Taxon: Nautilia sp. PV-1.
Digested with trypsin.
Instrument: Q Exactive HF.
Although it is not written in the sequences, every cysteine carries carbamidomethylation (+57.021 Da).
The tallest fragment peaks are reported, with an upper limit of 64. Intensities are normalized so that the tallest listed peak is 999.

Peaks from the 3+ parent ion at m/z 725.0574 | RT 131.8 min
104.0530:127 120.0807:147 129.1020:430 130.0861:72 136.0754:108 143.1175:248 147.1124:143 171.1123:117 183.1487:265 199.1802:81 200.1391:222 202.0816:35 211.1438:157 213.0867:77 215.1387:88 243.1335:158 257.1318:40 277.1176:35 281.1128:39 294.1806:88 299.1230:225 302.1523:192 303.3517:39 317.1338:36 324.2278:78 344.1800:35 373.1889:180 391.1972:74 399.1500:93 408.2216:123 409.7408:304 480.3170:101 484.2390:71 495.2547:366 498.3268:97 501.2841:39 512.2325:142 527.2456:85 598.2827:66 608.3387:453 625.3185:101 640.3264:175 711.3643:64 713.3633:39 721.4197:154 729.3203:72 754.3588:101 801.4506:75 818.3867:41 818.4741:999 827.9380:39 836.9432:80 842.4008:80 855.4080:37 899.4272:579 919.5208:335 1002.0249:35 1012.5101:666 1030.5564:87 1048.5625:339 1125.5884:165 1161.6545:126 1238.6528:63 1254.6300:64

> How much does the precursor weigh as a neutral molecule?
Take the m/z, subtract 1.00728, multiply what remains by 3, and you get 2172.150 Da.

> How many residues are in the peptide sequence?
Residues: 20.

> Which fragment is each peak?
147.1124: y1, 294.1806: y2, 408.2216: y3, 495.2547: y4, 608.3387: y5, 721.4197: y6, 818.4741: y7, 409.7408: y7^2, 919.5208: y8, 1048.5625: y9, 1161.6545: y10, 836.9432: y15^2, 1002.0249: y18^2, 171.1123: b2, 302.1523: b3, 373.1889: b4, 501.2841: b5, 713.3633: b7, 899.4272: b9, 1012.5101: b10, 1125.5884: b11, 1254.6300: b12, 129.1020: y1-H2O, 130.0861: y1-NH3, 391.1972: y3-NH3, 801.4506: y7-NH3, 1030.5564: y9-H2O, 827.9380: y15-H2O^2, 143.1175: a2, 183.1487: int. PI-CO, 200.1391: int. AK, 202.0816: int. SN, 211.1438: int. PI, 213.0867: int. PN[Deamidated], 215.1387: int. EI-CO, 243.1335: int. EI, 324.2278: int. PII, 344.1800: int. IET, 399.1500: int. PN[Deamidated]GE, 512.2325: int. PN[Deamidated]GEI, 625.3185: int. PN[Deamidated]GEII, 104.0530: immonium M, 120.0807: immonium F

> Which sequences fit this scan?
1. GLMAKPN[Deamidated]GEIIETPIISNFK - 0.95

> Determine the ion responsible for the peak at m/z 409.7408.
The peak at m/z 409.7408 is assigned to y7^2, which represents the last 7 residues (PIISNFK), charge 2+.